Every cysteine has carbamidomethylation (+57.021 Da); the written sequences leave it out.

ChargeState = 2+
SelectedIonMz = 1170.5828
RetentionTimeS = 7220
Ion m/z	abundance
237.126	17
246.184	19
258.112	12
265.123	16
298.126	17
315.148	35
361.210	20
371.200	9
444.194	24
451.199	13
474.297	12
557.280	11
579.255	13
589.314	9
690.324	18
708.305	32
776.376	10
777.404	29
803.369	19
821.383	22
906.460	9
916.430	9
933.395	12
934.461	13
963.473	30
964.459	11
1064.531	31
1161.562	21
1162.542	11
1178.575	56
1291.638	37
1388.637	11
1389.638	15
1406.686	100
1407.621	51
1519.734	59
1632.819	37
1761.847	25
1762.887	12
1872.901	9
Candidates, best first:
1. TYWQELIDLNTGESTDIDVK (99%)
PTMs: none | Molecular formula: C103H158N24O38 | Explained intensity: 79% | Protein match: [Pyruvate dehydrogenase [acetyl-transferring]]-phosphatase 1, mitochondrial (PDP1, Q9P0J1) | Residues whose order the peaks leave open: T1-Y2, S14-T15, V19-K20
Matched peaks: 1406.686: y13, 1519.734: y14, 1178.575: y11, 1291.638: y12, 1632.819: y15, 315.148: internal WQ, 708.305: b5, 1064.531: y10, 963.473: y9, 777.404: y7, 1761.847: y16, 821.383: b6, 1161.562: precursor-H2O++, 361.210: y3, 803.369: b6-H2O, 246.184: y2, 237.126: a2, 265.123: b2, 1389.638: y13-NH3, 451.199: b3, 934.461: b7, 579.255: b4, 258.112: internal QE, 474.297: y4, 1388.637: y13-H2O, 589.314: y5, 906.460: y8, 1872.901: y17-NH3

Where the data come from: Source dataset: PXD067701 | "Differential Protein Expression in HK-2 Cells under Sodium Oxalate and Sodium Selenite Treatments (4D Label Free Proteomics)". Organism(s): Homo sapiens. Conditions of this sample: strain: HK-2; material: cells. Enzyme: trypsin. The instrument was Q Exactive, and the fragmentation method was HCD.